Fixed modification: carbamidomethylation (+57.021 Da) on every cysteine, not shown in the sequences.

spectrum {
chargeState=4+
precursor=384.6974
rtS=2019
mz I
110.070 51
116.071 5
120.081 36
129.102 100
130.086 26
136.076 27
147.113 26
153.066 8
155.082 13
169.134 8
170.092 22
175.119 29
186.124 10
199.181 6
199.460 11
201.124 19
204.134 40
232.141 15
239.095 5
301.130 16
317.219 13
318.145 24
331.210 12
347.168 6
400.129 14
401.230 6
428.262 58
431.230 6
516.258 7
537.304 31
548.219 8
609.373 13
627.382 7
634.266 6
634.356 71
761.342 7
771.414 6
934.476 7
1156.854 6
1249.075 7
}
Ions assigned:
* 147.113 = y1
* 204.134 = y2
* 317.219 = y3
* 537.304 = y5
* 634.356 = y6
* 771.414 = y7
* 934.476 = y8
* 129.102 = y1-18
* 130.086 = y1-17
* 186.124 = y2-18
* 318.145 = int PGY
* 431.230 = int PGYI
* 110.070 = imm(H)
* 136.076 = imm(Y)
Possible sequences:
1. INMDKYHPGYIGK (prob. 0.99)
PTMs: none
Elemental formula: C70H106N18O19S
Calculated monoisotopic mass: 1534.7602 Da
Error: +0.2 ppm
Taxon: Schistosoma mansoni
Order taken from the database: I1-K5, G9-Y10

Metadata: Organism(s): Schistosoma mansoni. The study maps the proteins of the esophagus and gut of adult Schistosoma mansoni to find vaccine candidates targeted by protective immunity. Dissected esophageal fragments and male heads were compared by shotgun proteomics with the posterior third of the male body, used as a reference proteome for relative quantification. Conditions of this sample: material: esophageal fragment; time: adult, 45 days after mouse infection. The peptides result from digestion with trypsin.